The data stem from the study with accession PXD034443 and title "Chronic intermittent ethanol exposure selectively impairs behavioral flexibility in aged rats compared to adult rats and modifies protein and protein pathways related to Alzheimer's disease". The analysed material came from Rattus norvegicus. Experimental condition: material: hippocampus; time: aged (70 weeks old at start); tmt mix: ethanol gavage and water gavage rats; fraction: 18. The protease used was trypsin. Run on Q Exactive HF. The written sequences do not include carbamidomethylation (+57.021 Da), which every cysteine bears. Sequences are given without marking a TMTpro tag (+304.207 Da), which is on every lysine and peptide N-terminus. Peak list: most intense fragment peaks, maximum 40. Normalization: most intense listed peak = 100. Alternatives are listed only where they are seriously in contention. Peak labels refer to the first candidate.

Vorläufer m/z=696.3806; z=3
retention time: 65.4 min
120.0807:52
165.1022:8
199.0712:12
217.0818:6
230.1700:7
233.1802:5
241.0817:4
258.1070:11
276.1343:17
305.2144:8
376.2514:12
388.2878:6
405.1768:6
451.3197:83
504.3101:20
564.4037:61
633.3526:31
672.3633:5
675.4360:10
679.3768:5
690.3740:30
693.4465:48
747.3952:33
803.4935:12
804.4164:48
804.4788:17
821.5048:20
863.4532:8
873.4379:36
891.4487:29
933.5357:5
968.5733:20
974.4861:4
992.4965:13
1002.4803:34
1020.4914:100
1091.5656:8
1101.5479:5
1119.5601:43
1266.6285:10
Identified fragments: y1 (451.3197), y2 (564.4037), y3 (693.4465), y4 (821.5048), y5 (968.5733), b1 (376.2514), b2 (504.3101), b3 (633.3526), b4 (690.3740), b5 (747.3952), b6 (804.4164), b7 (891.4487), b8 (1020.4914), b9 (1119.5601), b10 (1266.6285), y3-H2O (675.4360), y4-H2O (803.4935), y4-NH3 (804.4788), b4-H2O (672.3633), b7-H2O (873.4379), b8-H2O (1002.4803), b9-H2O (1101.5479), a7 (863.4532), a8 (992.4965), a9 (1091.5656), internal-SE-H2O (199.0712), internal-SE (217.0818), internal-QE (258.1070), internal-FQ (276.1343), internal-FQE (405.1768), F immonium (120.0807), tag ion (305.2144)
Peptide candidates:
1) AQEGGGSEVFQELK (99%)
Mods: only the fixed ones
Precursor mass error: +0.4 ppm
From protein: Protein FAM98A (Fam98a, Q5FWT1)
Protein positions: 134-147